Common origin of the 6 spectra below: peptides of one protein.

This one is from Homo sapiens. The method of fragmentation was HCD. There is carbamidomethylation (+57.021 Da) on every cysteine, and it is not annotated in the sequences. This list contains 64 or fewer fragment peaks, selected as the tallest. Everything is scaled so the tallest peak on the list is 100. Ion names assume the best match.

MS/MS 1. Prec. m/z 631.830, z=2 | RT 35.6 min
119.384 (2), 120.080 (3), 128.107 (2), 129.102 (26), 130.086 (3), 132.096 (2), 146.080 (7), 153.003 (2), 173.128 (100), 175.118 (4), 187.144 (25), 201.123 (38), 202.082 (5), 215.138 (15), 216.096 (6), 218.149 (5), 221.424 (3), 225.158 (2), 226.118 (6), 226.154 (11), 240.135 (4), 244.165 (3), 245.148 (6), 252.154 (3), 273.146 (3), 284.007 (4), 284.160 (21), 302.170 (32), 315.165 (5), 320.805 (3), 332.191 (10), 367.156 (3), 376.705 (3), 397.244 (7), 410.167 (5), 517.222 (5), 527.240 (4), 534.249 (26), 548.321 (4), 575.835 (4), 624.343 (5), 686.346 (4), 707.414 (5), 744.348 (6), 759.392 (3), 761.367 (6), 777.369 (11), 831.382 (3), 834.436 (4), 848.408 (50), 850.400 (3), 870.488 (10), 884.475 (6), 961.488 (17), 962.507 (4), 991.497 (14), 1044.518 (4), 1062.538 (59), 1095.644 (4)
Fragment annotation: y2 = 218.149 | y3 = 332.191 | y5 = 534.249 | y8 = 848.408 | y9 = 961.488 | y10 = 1062.538 | b2 = 201.123 | b3 = 302.170 | y3-NH3 = 315.165 | y5-NH3 = 517.222 | y7-NH3 = 744.348 | y8-NH3 = 831.382 | y10-H2O = 1044.518 | b3-H2O = 284.160 | b4-H2O = 397.244 | a2 = 173.128 | internal TI-CO = 187.144 | internal TI = 215.138 | internal SQ = 216.096
Sequence: TVTISQVSDNKA
Confidence: 99%

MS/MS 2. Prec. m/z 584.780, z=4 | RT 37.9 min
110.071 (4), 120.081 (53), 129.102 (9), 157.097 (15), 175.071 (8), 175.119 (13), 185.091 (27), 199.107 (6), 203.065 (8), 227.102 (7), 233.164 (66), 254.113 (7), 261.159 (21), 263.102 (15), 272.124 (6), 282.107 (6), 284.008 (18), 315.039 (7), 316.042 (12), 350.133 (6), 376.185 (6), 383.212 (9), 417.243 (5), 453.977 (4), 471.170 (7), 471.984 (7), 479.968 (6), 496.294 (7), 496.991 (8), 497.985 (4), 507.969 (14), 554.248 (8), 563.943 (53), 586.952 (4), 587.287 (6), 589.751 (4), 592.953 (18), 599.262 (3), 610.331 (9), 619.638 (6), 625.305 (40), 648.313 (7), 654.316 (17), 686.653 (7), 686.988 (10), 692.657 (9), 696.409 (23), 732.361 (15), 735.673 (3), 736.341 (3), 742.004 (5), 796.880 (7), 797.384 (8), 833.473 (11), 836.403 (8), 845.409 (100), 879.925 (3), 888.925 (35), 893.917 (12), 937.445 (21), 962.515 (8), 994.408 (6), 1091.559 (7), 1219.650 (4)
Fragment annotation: y1 = 175.119 | y3 = 383.212 | y4 = 496.294 | y6 = 696.409 | y7 = 833.473 | y7 2+ = 417.243 | y8 = 962.515 | y9 = 1091.559 | y10 = 1219.650 | y10 2+ = 610.331 | y12 2+ = 732.361 | y13 2+ = 796.880 | y14 2+ = 845.409 | y14 3+ = 563.943 | y15 2+ = 888.925 | y15 3+ = 592.953 | y16 2+ = 937.445 | y16 3+ = 625.305 | y17 3+ = 654.316 | y18 3+ = 692.657 | b2 = 261.159 | b3 = 376.185 | y14-H2O 2+ = 836.403 | y15-H2O 2+ = 879.925 | a2 = 233.164 | internal SP-CO = 157.097 | internal DS-CO = 175.071 | internal SP = 185.091 | internal PE-CO = 199.107 | internal DS = 203.065 | internal PE = 227.102 | internal SPS-H2O = 254.113 | internal FD = 263.102 | internal SPS = 272.124 | internal FDS = 350.133 | internal PEED = 471.170 | internal PEEDK = 599.262 | immonium H = 110.071 | immonium F = 120.081 | y13 2+ isotope = 797.384
Sequence: IFDSPSPEEDKEEHISLAHR
Confidence: 90%

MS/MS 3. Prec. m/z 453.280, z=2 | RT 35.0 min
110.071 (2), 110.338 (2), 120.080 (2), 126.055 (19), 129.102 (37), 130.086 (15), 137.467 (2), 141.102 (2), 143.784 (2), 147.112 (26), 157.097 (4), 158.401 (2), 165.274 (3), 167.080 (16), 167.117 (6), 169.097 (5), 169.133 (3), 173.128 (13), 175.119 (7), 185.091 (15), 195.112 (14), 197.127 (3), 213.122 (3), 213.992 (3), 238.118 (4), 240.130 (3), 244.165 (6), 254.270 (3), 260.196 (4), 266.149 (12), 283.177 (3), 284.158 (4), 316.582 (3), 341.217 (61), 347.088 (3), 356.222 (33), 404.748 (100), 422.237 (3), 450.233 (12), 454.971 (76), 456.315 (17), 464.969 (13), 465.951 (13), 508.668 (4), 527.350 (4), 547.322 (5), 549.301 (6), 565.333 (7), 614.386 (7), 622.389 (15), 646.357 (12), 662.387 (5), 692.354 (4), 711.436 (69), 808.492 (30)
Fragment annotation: y1 = 147.112 | y2 = 260.196 | y4 = 456.315 | y5 = 527.350 | y6 = 614.386 | y7 = 711.436 | y7 2+ = 356.222 | y8 = 808.492 | y8 2+ = 404.748 | b2 = 195.112 | b5 = 450.233 | b7 = 646.357 | y1-H2O = 129.102 | y1-NH3 = 130.086 | a2 = 167.117 | a5 = 422.237 | internal AP-CO = 141.102 | internal AP = 169.097 | internal PV-CO = 169.133 | internal PV = 197.127 | internal PPSAPV = 549.301
Sequence: PPPSAPVIK
Confidence: 90%
Further peaks fit a co-eluting peptide: PSVPAIPPK (2+, m/z 453.27): b2 = 185.091 | y2 = 244.165 | b3 = 284.158 | y3 = 341.217 | b6 = 565.333 | y6 = 622.389 | b7 = 662.387

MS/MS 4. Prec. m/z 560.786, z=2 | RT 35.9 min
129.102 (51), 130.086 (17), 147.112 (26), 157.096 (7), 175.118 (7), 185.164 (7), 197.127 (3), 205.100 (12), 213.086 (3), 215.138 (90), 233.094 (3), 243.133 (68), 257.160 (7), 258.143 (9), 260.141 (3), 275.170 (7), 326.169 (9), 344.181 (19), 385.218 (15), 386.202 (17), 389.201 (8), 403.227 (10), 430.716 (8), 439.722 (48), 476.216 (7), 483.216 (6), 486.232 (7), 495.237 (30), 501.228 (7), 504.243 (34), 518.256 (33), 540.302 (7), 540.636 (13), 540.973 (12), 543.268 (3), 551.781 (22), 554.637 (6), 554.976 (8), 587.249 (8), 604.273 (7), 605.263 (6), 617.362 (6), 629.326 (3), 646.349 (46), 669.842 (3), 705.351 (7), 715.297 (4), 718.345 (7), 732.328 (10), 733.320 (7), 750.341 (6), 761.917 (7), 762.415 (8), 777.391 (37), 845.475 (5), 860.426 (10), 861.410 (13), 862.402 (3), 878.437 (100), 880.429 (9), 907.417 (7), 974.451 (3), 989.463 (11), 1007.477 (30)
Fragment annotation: y1 = 147.112 | y2 = 275.170 | y3 = 403.227 | y4 = 518.256 | y5 = 646.349 | y6 = 777.391 | y6 2+ = 389.201 | y7 = 878.437 | y7 2+ = 439.722 | y8 = 1007.477 | y8 2+ = 504.243 | b2 = 243.133 | b3 = 344.181 | b6 = 718.345 | b8 = 974.451 | y1-H2O = 129.102 | y1-NH3 = 130.086 | y2-H2O = 257.160 | y2-NH3 = 258.143 | y3-H2O = 385.218 | y3-NH3 = 386.202 | y4-NH3 = 501.228 | y5-NH3 = 629.326 | y7-H2O = 860.426 | y7-NH3 = 861.410 | y7-H2O 2+ = 430.716 | y8-H2O = 989.463 | y8-H2O 2+ = 495.237 | b3-H2O = 326.169 | a2 = 215.138 | parent-H2O 2+ = 551.781 | internal TM-CO = 205.100 | internal TM = 233.094 | internal MK = 260.141 | internal TMKD = 476.216
Sequence: IETMKDQQK
Confidence: 99%

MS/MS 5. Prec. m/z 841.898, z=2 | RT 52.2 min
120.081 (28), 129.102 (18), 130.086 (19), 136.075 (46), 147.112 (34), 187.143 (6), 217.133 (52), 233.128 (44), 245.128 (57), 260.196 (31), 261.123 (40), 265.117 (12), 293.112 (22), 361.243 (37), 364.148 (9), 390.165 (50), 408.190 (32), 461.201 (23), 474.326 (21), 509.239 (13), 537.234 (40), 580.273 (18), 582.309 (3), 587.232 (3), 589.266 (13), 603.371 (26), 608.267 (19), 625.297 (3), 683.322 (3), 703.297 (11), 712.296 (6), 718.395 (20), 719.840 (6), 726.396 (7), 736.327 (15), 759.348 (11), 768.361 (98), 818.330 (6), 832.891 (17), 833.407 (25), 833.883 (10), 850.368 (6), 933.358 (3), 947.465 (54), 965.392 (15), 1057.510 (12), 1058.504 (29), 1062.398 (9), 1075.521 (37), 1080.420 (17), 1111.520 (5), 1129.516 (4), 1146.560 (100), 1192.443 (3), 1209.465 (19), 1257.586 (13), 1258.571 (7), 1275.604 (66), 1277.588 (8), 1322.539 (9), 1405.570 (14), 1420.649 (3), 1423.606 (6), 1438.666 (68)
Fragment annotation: y1 = 147.112 | y2 = 260.196 | y3 = 361.243 | y4 = 474.326 | y5 = 603.371 | y6 = 718.395 | y8 = 947.465 | y9 = 1075.521 | y10 = 1146.560 | y11 = 1275.604 | y12 = 1438.666 | y12 2+ = 719.840 | y13 2+ = 768.361 | b2 = 245.128 | b3 = 408.190 | b4 = 537.234 | b5 = 608.267 | b6 = 736.327 | b7 = 850.368 | b8 = 965.392 | b9 = 1080.420 | b10 = 1209.465 | b11 = 1322.539 | b12 = 1423.606 | y1-H2O = 129.102 | y1-NH3 = 130.086 | y9-H2O = 1057.510 | y9-NH3 = 1058.504 | y11-H2O = 1257.586 | y11-NH3 = 1258.571 | y12-H2O = 1420.649 | b10-NH3 = 1192.443 | a2 = 217.133 | a4 = 509.239 | a5 = 580.273 | parent-H2O 2+ = 832.891 | internal PY-CO = 233.128 | internal PY = 261.123 | internal YE-CO = 265.117 | internal YE = 293.112 | internal YEA = 364.148 | internal PYE = 390.165 | internal PYEA = 461.201 | internal PYEAQN = 703.297 | immonium F = 120.081 | immonium Y = 136.075
Sequence: FPYEAQNDDELTIK
Confidence: 99%

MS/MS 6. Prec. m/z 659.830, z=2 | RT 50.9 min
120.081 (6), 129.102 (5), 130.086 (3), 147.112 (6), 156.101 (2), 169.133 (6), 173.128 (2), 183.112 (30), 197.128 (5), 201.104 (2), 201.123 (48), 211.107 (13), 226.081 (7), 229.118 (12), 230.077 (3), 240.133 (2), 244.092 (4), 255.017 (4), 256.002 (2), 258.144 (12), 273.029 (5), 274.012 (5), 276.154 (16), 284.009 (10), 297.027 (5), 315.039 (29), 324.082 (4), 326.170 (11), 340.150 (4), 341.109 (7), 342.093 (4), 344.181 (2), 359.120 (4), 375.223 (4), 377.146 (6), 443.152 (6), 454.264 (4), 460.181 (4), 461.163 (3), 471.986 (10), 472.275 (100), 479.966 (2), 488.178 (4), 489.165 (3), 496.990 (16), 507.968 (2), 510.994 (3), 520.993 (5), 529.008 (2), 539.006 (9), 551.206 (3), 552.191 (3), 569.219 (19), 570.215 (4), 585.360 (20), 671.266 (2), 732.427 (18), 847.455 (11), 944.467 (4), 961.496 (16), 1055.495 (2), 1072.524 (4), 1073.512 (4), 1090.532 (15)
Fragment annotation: y1 = 147.112 | y2 = 276.154 | y3 = 375.223 | y4 = 472.275 | y5 = 585.360 | y6 = 732.427 | y7 = 847.455 | y8 = 961.496 | y9 = 1090.532 | b2 = 229.118 | y1-H2O = 129.102 | y1-NH3 = 130.086 | y2-H2O = 258.144 | y4-H2O = 454.264 | y8-NH3 = 944.467 | y9-H2O = 1072.524 | y9-NH3 = 1073.512 | b2-H2O = 211.107 | b3-H2O = 340.150 | b5-H2O = 569.219 | a2 = 201.123 | internal PV-CO = 169.133 | internal PV = 197.128 | internal EN-H2O = 226.081 | internal ND = 230.077 | internal EN = 244.092 | internal PVE = 326.170 | internal END-H2O = 341.109 | internal END = 359.120 | internal NDF = 377.146 | immonium F = 120.081
Sequence: EVENDFLPVEK
Confidence: 99%

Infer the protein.
SH3 domain-containing kinase-binding protein 1 (SH3KBP1, Q96B97).

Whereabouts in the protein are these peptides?
EVENDFLPVEK (232-242), FPYEAQNDDELTIK (276-289), PPPSAPVIK (341-349), IFDSPSPEEDKEEHISLAHR (506-525), TVTISQVSDNKA (536-547), IETMKDQQK (623-631).

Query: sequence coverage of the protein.
Covered: 75 of 665 residues = 11%.